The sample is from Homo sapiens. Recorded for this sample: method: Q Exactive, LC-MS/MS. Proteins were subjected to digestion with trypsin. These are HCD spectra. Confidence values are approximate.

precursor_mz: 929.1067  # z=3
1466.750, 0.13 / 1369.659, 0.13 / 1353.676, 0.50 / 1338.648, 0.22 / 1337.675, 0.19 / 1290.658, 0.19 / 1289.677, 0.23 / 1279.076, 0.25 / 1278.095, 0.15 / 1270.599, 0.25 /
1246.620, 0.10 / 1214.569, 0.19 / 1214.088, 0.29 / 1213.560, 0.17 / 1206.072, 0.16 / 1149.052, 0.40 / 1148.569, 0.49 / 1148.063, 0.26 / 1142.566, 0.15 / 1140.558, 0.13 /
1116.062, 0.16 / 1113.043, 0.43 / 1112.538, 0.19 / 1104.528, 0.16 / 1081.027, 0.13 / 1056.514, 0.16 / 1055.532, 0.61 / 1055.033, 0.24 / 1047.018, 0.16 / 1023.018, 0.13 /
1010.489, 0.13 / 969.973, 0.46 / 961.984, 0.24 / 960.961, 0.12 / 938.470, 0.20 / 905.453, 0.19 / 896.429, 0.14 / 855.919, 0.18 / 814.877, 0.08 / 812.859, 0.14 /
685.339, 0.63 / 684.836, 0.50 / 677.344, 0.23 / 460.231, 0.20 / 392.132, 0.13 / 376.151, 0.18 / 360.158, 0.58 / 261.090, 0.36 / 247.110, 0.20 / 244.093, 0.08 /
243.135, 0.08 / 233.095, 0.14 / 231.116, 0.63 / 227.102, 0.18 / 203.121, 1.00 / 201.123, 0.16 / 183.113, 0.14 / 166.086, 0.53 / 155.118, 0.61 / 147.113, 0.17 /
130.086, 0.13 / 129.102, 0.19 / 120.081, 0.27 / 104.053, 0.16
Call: VMEMADGIEVEDLPQFTTRSELM(+15.99)K, probability 90%
Modifications: oxidation on M23; Elemental formula: C118H193N29O42S3; Precursor error: -1.3 ppm; Cleavages seen: 11 of 23; From protein: CDKN2AIP N-terminal-like protein (CDKN2AIPNL, Q96HQ2); Taxon: Homo sapiens; Measured neutral mass: 2784.298 Da; Order taken from the database: V1-M2, G7-I8, E11-D12, P14-M23
Peak labels: 203.121 a2, 231.116 b2, 360.158 b3, 1353.676 y11, 1148.569 y20²⁺+i, 969.973 y16²⁺, 1113.043 y19²⁺+i, 120.081 F immonium, 1148.063 y20²⁺, 1055.033 y18²⁺, 677.344 y11²⁺, 1289.677 y11-CH4SO, 905.453 y15²⁺, 129.102 y1-H2O, 1112.538 y19²⁺, 855.919 y14²⁺, 1213.560 y21²⁺, 147.113 y1, 104.053 M immonium, 1116.062 y20-CH4SO²⁺, 1278.095 y22²⁺, 130.086 y1-NH3, 1466.750 y12, 392.132 int MEM, 960.961 y16-H2O²⁺, 244.093 int ADG